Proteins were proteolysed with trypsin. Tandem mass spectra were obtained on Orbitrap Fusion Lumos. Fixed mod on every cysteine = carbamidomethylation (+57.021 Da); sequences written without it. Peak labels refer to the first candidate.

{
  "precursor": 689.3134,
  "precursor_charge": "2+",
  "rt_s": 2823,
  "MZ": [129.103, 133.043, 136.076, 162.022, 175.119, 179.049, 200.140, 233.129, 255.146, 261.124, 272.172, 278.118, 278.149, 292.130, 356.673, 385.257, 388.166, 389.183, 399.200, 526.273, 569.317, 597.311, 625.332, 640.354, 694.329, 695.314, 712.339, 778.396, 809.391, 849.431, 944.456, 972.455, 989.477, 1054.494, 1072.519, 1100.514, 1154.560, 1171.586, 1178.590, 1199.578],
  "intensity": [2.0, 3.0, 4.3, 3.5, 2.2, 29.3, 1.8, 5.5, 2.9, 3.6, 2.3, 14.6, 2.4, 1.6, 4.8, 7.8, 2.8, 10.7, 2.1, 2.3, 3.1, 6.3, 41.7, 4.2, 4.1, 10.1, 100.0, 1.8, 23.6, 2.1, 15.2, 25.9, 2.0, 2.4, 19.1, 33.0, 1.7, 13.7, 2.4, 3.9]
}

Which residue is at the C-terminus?
The residue is cysteine (C).

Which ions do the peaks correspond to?
y1 = 179.049 | y2 = 278.118 | b5 = 526.273 | b6 = 597.311 | b7 = 712.339 | b7++ = 356.673 | b8 = 809.391 | b9 = 972.455 | b10 = 1100.514 | b11 = 1199.578 | y3-H2O = 388.166 | b7-H2O = 694.329 | b7-NH3 = 695.314 | a6 = 569.317 | a9 = 944.456 | a10 = 1072.519 | a11 = 1171.586 | int(PY-CO) = 233.129 | int(PY) = 261.124 | int(YQ) = 292.130 | int(PYQ) = 389.183 | C(cam) immonium = 133.043 | Y immonium = 136.076

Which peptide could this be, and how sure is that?
RPSANADPYQVC (prob. 99%)

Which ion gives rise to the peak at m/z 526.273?
Ion: b5. m/z: 526.273. Corresponds to the first 5 residues (RPSAN), charge 1+.

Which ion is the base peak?
m/z 712.339 corresponds to b7, i.e. the first 7 residues (RPSANAD), charge 1+.

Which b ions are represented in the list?
b5, b6, b7, b8, b9, b10 and b11.

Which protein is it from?
Glutamine synthetase (g.12758, A0A1B6FKB6, Cuerna arida), residues 372 to 383.